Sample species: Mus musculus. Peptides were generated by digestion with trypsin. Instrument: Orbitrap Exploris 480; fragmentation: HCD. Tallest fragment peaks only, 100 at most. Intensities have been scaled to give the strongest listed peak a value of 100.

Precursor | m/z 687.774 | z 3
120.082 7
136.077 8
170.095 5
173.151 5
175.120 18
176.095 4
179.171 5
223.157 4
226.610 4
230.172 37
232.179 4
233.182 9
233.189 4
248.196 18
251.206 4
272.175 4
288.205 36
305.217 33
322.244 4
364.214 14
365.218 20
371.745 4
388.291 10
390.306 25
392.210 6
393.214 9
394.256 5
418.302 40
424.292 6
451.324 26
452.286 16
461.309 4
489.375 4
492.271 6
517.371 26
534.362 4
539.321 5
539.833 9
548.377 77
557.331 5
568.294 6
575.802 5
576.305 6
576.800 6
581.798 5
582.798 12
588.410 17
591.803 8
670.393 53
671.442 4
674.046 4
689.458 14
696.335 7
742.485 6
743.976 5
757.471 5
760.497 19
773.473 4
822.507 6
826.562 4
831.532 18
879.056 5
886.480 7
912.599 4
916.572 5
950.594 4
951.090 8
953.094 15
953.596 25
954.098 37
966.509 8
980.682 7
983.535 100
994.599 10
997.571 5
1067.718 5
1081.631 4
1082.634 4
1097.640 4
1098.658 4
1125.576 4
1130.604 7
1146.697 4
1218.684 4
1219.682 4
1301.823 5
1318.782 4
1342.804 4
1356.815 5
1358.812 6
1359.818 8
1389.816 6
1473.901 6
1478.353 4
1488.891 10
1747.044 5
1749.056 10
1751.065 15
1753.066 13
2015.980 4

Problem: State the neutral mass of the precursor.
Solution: A neutral mass of 2060.300 Da follows from (m/z − 1.00728) × 3.

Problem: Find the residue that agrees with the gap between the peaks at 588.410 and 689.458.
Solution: The gap amounts to 101.048; the matching residue is threonine (T) at residue mass 101.048.

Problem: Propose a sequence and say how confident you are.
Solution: [TMTpro]-IVATAAYSK[TMTpro]PK[TMTpro] - 0.99

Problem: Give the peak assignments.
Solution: 548.377 = y2+, 418.302 = b1+, 305.217 = tag ion, 517.371 = b2+, 451.324 = y1+, 390.306 = a1+, 760.497 = b5+, 831.532 = b6+, 588.410 = b3+, 689.458 = b4+, 994.599 = b7+, 136.077 = imm(Y), 980.682 = y3+, 822.507 = y10++, 742.485 = b5-H2O+, 1473.901 = y8+, 1301.823 = y6+, 757.471 = b9++, 1067.718 = y4+, 489.375 = a2+, 534.362 = y4++, 1082.634 = b8+ iso1, 1081.631 = b8+, 671.442 = b4-H2O+

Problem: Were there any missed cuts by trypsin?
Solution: None.

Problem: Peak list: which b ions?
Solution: b1, b2, b3, b4, b5, b6, b7, b8 and b9.

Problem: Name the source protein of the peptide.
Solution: Mitogen-activated protein kinase kinase kinase 7 (Map3k7, Q923A8), residues 399 to 409.